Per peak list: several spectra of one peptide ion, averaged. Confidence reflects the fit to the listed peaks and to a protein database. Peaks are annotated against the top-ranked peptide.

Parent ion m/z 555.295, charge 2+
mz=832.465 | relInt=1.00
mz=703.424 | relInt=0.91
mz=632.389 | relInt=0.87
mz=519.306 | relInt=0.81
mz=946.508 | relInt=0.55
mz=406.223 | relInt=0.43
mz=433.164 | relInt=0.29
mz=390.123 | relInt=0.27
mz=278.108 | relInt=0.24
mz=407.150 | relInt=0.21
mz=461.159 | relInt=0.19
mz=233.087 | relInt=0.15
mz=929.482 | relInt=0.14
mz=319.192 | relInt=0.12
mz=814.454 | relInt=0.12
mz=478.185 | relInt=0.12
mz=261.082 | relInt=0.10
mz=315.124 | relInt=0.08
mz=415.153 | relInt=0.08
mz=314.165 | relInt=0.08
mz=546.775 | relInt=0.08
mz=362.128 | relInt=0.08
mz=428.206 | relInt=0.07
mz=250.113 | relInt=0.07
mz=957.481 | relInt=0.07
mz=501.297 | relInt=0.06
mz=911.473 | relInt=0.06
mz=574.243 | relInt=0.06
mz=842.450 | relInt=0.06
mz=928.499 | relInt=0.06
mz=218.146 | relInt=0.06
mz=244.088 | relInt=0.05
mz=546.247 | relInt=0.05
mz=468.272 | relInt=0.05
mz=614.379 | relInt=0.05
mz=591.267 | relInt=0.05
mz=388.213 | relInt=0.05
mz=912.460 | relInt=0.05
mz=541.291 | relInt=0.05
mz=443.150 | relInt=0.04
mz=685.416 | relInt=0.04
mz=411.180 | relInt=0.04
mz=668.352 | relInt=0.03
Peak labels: y2 (218.146), y3 (319.192), y4 (406.223), y5 (519.306), y6 (632.389), y7 (703.424), y8 (832.465), y9 (946.508), b2 (278.108), b3 (407.150), b4 (478.185), b5 (591.267), y4-H2O (388.213), y5-H2O (501.297), y6-H2O (614.379), y7-H2O (685.416), y8-H2O (814.454), y9-H2O (928.499), y9-NH3 (929.482), b2-NH3 (261.082), b3-NH3 (390.123), b4-NH3 (461.159), b5-NH3 (574.243), a2 (250.113), prec-NH3^2 (546.775), int(NE) (244.088), int(EAI) (314.165), int(NEA) (315.124), int(NEAI) (428.206)
Best candidate: YNEAILSTAK 99%
Mods: none
Monoisotopic mass: 1108.5764 Da

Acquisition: The sample originates from Zea mays. The fragmentation method was CID.